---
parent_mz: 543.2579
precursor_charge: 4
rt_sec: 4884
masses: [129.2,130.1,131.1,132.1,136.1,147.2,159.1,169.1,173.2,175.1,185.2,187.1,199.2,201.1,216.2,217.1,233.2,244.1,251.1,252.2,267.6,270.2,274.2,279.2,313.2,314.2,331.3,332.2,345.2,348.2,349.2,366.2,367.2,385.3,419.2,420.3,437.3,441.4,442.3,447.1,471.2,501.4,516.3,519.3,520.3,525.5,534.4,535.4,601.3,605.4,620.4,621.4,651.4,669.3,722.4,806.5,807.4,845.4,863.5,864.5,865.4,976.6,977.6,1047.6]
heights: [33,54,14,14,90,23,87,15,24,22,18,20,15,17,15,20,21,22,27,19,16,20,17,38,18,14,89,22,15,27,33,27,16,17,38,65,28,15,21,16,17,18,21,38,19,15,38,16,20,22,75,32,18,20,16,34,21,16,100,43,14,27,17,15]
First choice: YDSAPATDGSGTALGWTVAW(+15.99)K, strong, 90%
Modifications: oxidation on W20; Molecular formula: C97H140N24O33; Mass error: +0.5 ppm; Bonds covered: 14 of 20; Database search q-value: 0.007; Protein match: Streptavidin (P22629); Residues: 84-104; Taxon: Streptomyces avidinii; Neutral mass: 2169.002 Da; Order not shown by the fragments: Y1-D2, T7-T12
Annotation: y1 = 147.2, y2 = 349.2, y2^2+ = 175.1, y3 = 420.3, y4 = 519.3, y5 = 620.4, y6 = 806.5, y7 = 863.5, y8 = 976.6, y9 = 1047.6, b2 = 279.2, b3 = 366.2, b4 = 437.3, b5 = 534.4, b6 = 605.4, y1-H2O = 129.2, y1-NH3 = 130.1, y2-H2O = 331.3, y4-H2O = 501.4, b3-H2O = 348.2, b4-H2O = 419.2, immonium Y = 136.1, immonium W = 159.1, b5 isotope = 535.4, y5 isotope = 621.4, y6 isotope = 807.4, y7 isotope = 864.5, y8 isotope = 977.6

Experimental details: Sample species: Homo sapiens. Sample details: strain: HEK-293T/17; material: cells, whole-cell extract; extract: streptavidin affinity purification, on-bead tryptic digest. The sample was digested using trypsin. Acquisition: HCD on Orbitrap Fusion. Fragments were measured at unit resolution, so match them within 0.5 m/z.